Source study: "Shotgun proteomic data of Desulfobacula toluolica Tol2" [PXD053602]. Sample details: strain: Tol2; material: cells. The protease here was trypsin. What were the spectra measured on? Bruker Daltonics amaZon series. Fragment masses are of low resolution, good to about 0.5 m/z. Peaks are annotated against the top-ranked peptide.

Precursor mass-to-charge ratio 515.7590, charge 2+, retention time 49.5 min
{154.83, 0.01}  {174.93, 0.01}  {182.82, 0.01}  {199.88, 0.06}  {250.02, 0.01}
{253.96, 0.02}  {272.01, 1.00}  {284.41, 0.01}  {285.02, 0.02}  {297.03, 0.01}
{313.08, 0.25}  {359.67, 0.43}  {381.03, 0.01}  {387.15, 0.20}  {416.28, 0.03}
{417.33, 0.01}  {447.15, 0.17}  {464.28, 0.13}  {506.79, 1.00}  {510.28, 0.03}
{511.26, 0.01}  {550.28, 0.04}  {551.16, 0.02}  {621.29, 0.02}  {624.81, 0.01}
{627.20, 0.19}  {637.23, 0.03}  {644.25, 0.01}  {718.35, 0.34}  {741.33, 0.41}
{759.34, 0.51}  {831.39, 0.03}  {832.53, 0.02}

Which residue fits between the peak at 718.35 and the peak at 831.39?
The observed gap, 113.04, agrees with the residue mass of leucine or isoleucine (L/I), 113.08.

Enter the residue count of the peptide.
A total of 9 residues.

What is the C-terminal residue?
R = arginine.

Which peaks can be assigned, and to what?
272.01 y2+, 387.15 y3+, 550.28 y4+, 621.29 y5+, 718.35 y6+, 359.67 y6++, 831.39 y7+, 416.28 y7++, 199.88 b2+, 313.08 b3+, 644.25 b6+, 759.34 b7+, 464.28 b5-NH3+, 627.20 b6-NH3+, 741.33 b7-H2O+, 506.79 p-H2O++, 551.16 y4+ isotope, 832.53 y7+ isotope

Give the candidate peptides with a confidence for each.
#1 QALPAYDPR - confident